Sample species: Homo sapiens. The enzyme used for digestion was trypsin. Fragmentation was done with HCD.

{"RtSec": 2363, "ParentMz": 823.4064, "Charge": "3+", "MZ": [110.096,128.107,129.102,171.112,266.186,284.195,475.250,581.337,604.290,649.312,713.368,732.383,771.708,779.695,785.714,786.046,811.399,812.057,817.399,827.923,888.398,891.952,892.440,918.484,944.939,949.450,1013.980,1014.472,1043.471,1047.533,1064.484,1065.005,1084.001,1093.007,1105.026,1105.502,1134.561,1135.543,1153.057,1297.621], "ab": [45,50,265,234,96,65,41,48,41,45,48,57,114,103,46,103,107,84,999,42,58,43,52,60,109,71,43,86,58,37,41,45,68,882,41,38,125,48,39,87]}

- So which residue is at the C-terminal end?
  Lysine (K)

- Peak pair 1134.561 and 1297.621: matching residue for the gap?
  gap=163.060; residue=tyrosine (Y); residue mass=163.063

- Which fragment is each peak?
  a1+ 128.11 | y1-H2O+ 129.10 | b3++ 171.11 | b2-H2O+ 266.19 | b2+ 284.20 | y4+ 475.25 | y5+ 604.29 | y11++ 649.31 | y12++ 713.37 | y6+ 732.38 | y20+++ 771.71 | parent-H2O+++ 817.40 | y15++ 891.95 | y8+ 918.48 | y16++ 949.45 | y17++ 1013.98 | b9+ 1043.47 | y9+ 1047.53 | y18++ 1064.48 | y19-H2O++ 1084.00 | y19++ 1093.01 | y10+ 1134.56 | y11+ 1297.62

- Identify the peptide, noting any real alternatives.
  #1 [Acetyl]-LKGTEDEVEKYSESVKEAQEK	99%